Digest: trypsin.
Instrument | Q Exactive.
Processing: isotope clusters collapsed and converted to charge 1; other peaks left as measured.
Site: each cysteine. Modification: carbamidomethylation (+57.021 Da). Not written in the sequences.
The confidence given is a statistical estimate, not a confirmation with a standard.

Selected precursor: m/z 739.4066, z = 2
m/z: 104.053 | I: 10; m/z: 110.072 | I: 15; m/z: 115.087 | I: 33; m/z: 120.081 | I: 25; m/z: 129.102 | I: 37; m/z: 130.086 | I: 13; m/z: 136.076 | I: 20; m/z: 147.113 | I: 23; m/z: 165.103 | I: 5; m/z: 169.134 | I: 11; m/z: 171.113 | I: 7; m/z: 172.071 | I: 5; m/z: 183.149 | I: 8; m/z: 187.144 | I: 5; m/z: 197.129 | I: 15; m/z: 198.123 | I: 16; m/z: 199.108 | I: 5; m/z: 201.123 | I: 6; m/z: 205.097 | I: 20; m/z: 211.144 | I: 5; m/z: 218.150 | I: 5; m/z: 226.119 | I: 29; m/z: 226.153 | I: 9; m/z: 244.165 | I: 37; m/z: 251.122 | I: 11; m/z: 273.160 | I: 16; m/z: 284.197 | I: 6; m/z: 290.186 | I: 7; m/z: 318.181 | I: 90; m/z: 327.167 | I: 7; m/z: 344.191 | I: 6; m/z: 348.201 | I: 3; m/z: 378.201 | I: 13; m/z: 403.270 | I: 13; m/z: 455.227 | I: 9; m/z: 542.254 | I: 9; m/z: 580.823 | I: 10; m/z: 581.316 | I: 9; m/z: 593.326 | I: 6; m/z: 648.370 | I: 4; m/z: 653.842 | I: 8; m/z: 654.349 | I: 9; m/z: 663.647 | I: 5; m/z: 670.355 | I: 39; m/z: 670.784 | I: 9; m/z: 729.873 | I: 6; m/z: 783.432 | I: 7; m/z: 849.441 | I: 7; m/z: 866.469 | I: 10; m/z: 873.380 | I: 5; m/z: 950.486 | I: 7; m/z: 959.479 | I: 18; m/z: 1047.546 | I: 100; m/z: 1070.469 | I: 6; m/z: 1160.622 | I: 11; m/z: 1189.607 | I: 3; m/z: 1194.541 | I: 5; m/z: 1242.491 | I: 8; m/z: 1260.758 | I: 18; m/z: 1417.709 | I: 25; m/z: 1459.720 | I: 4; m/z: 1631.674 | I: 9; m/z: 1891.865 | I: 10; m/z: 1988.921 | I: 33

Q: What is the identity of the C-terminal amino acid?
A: Residue: tyrosine (Y).

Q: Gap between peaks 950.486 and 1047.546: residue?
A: The difference is 97.060, which corresponds to proline (P), residue mass 97.053.

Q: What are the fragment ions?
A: 120.081 is immonium F; 136.076 is immonium Y; 205.097 is b2; 284.197 is internal-GIL; 290.186 is a3; 318.181 is b3; 327.167 is internal-PTQ; 344.191 is internal-QSK; 378.201 is y3; 542.254 is internal-PTQQS; 580.823 is y10^2; 593.326 is y5; 849.441 is y7; 950.486 is y8; 1047.546 is y9; 1160.622 is y10

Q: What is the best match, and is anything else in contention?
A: {"FGILPTQQSKPVY": "99%"}

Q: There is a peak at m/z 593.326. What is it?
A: Ion y5 is the peak at m/z 593.326: the last 5 residues (SKPVY), charge 1+.